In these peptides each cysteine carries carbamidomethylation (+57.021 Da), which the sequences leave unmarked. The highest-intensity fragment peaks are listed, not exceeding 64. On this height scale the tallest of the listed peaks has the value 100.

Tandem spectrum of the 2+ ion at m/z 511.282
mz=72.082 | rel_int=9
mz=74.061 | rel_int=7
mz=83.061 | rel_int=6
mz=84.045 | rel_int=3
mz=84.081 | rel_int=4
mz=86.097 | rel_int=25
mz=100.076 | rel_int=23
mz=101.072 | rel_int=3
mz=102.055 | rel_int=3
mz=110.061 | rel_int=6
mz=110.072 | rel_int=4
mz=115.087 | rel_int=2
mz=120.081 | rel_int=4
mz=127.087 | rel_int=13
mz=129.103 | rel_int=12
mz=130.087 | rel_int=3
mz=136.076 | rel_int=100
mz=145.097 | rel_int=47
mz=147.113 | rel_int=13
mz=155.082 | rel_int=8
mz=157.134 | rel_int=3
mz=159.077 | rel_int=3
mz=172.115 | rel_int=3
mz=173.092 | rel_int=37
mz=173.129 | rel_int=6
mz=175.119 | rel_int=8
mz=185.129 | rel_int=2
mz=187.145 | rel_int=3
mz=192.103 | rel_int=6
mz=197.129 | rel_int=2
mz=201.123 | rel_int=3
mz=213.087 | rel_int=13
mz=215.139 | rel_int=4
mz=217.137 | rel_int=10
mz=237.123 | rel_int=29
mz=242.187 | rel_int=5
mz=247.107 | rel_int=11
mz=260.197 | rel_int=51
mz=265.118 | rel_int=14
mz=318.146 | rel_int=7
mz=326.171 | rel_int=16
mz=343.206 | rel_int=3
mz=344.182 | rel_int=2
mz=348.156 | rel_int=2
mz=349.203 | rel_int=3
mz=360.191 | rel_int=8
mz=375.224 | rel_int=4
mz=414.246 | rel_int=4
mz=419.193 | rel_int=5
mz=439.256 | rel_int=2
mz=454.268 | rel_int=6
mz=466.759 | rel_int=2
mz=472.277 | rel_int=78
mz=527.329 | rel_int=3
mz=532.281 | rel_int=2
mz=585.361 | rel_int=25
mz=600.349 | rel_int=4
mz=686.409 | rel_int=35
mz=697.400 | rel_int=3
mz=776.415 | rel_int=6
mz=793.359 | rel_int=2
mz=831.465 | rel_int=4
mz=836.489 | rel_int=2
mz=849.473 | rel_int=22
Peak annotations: y1 (147.113); y2 (260.197); y3 (375.224); y4 (472.277); y5 (585.361); y6 (686.409); y7 (849.473); b2 (173.092); y1-H2O (129.103); y1-NH3 (130.087); y2-H2O (242.187); y4-H2O (454.268); y7-H2O (831.465); y8-H2O^2 (466.759); b2-H2O (155.082); b3-H2O (318.146); b4-H2O (419.193); b5-H2O (532.281); a2 (145.097); internal-TL-CO (187.145); internal-TL-H2O (197.129); internal-PD (213.087); internal-TL (215.139); internal-TY-CO (237.123); internal-TY-H2O (247.107); internal-TY (265.118); internal-LPD (326.171); internal-LPDL (439.256); Imm-T (74.061); Imm-K-NH3 (84.081); Imm-L/I (86.097); Imm-Y (136.076)
Possible peptides:
1. ATYTLPDLK (confidence 0.99)
Formula: C47H76N10O15; Intensity explained: 79%; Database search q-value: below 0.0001

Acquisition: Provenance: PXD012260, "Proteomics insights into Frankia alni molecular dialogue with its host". Organism: Frankia alni ACN14a. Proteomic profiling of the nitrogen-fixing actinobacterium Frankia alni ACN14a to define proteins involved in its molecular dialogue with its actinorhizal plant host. The sample: strain: ACN14a. The proteins had been digested by trypsin. What were the spectra measured on? Q Exactive.